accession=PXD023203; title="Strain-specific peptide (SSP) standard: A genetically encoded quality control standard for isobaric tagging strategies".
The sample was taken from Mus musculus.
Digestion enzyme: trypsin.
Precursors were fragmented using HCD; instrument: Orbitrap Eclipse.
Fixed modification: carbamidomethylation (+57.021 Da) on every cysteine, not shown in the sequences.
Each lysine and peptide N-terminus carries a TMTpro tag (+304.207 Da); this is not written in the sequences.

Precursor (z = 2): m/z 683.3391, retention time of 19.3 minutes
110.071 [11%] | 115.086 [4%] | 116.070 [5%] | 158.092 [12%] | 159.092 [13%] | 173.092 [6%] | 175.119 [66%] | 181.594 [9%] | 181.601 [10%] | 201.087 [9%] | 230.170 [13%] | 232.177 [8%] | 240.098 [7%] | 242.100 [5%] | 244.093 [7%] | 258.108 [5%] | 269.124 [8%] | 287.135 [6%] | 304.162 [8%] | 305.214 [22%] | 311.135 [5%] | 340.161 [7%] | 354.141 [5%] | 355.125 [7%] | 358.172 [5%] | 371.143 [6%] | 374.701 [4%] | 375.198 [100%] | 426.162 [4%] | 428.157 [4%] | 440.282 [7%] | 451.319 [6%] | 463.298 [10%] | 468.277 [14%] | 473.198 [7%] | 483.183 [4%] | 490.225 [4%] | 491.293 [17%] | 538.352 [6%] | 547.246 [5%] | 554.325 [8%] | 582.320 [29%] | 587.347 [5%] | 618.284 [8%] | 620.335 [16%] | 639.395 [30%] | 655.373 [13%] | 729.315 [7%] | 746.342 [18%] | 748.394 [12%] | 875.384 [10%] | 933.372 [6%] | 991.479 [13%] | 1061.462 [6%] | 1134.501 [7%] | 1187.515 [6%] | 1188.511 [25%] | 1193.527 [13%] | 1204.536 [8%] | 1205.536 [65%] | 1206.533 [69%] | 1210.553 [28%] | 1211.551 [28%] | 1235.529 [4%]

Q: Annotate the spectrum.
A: 175.12 = y1, 304.16 = y2, 375.20 = y3, 490.23 = y4, 547.25 = y5, 618.28 = y6, 746.34 = y7, 875.38 = y8, 491.29 = b1, 620.34 = b2, 748.39 = b3, 991.48 = b6, 158.09 = y1-NH3, 287.14 = y2-NH3, 358.17 = y3-NH3, 473.20 = y4-NH3, 729.32 = y7-NH3, 463.30 = a1, 244.09 = int AGD, 159.09 = imm. W, 305.21 = tag ion

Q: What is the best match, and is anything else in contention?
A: WEQAGDAER (99%)

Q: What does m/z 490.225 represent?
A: The ion observed at m/z 490.225 is y4. It represents the last 4 residues (DAER), charge 1+.

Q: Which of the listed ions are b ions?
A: b1, b2, b3 and b6.

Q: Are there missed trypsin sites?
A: None.

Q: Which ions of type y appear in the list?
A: y1, y2, y3, y4, y5, y6, y7 and y8.